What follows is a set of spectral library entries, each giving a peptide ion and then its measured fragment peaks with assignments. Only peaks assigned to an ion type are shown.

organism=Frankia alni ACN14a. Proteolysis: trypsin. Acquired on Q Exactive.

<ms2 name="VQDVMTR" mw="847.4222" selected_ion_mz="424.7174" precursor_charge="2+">
<mz>72.0815 74.0607 84.0451 88.0399 101.0716 112.0871 158.0925 175.1194 211.1073 228.1346 259.1404 276.1664 343.1621 366.1784 407.2067 506.2746 621.3029 732.3389</mz>
<intensity>100 7 6 4 2 7 5 28 8 11 4 7 4 14 9 16 29 4</intensity>
<label>"Imm-V" "Imm-T" "Imm-Q-17" "Imm-D" "Imm-Q" "Imm-R-17" "y1-17" "y1" "b2-17" "b2" "y2-17" "y2" "b3" "y6-18^2" "y3" "y4" "y5" "y6-17"</label>
</ms2>
Match confidence: almost certain

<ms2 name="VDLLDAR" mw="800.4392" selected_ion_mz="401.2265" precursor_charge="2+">
<mz>72.0816 86.0972 112.0872 158.0929 175.1192 187.1076 215.1015 246.1562 361.1841 474.2650 587.3517</mz>
<intensity>80 100 5 8 67 10 11 27 6 7 7</intensity>
<label>"Imm-V" "Imm-L/I" "Imm-R-17" "y1-17" "y1" "a2" "b2" "y2" "y3" "y4" "y5"</label>
</ms2>
Match confidence: almost certain

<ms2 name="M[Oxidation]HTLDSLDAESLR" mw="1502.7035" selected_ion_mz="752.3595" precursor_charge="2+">
<mz>110.0716 158.0925 175.1190 221.1033 239.1134 257.1065 267.0886 285.1013 322.1509 368.1386 375.2352 386.1491 481.2228 499.2316 504.2792 550.2614 575.3145 614.2582 669.8355 678.8408 690.3417 720.3602 743.3526 803.4268 890.4571 1005.4847 1118.5681 1201.6057 1219.6167 1356.6774</mz>
<intensity>26 3 16 86 6 10 6 100 15 9 14 24 6 3 4 4 39 8 17 13 15 15 23 7 44 48 57 29 81 5</intensity>
<label>"Imm-H" "y1-17" "y1" "b2-64" "internal HT" "a2" "b2-18" "b2" "b3-64" "b3-18" "y3" "b3" "b4-18" "b4" "y4" "b5-64" "y5" "b5" "y12-18^2" "y12^2" "y6" "precursor-64^2" "precursor-18^2" "y7" "y8" "y9" "y10" "y11-18" "y11" "y12"</label>
</ms2>
Match confidence: almost certain